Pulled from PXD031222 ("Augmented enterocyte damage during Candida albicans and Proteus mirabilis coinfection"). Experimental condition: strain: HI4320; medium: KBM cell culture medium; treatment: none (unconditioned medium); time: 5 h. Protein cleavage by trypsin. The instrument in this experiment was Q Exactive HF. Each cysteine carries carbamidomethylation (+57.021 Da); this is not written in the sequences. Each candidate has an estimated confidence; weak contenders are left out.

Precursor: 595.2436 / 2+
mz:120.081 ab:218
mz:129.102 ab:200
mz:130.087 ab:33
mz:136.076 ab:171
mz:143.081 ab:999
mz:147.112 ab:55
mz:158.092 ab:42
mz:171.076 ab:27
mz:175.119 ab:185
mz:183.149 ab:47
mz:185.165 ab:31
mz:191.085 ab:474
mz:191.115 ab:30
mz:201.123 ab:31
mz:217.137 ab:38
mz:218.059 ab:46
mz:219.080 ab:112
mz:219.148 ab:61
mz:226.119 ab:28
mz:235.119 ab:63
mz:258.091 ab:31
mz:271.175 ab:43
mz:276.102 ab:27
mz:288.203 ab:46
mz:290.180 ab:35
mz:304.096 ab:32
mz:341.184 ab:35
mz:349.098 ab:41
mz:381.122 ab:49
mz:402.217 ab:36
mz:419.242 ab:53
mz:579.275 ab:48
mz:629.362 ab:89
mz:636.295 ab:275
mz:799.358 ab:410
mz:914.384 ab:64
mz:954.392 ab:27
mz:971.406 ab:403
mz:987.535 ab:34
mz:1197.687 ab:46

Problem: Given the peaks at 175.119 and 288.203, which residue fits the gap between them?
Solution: The gap is 113.084, which matches leucine or isoleucine (L/I), residue mass 113.084.

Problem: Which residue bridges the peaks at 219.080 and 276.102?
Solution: The residue mass of glycine (G) is 57.021, which matches the gap of 57.022.

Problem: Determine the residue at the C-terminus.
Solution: R, that is, arginine.

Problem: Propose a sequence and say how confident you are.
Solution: SMGDYGCMLR
Match confidence: confident
Other contenders: none in contention

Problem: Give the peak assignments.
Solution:
* 136.076 = immonium Y
* 158.092 = y1-NH3
* 175.119 = y1
* 191.085 = a2
* 218.059 = int. GC
* 219.080 = b2
* 258.091 = b3-H2O
* 271.175 = y2-NH3
* 276.102 = b3
* 288.203 = y2
* 304.096 = int. MGD
* 349.098 = int. GCM
* 381.122 = int. YGC
* 402.217 = y3-NH3
* 419.242 = y3
* 579.275 = y4
* 636.295 = y5
* 799.358 = y6
* 914.384 = y7
* 971.406 = y8

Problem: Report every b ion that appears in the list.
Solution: b2 and b3.

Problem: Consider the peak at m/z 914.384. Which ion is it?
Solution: The signal at m/z 914.384 is annotated y7: the last 7 residues (DYGCMLR), charge 1+.

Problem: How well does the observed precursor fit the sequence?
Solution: The calculated m/z comes out at 595.2436, for an error of +0.1 ppm.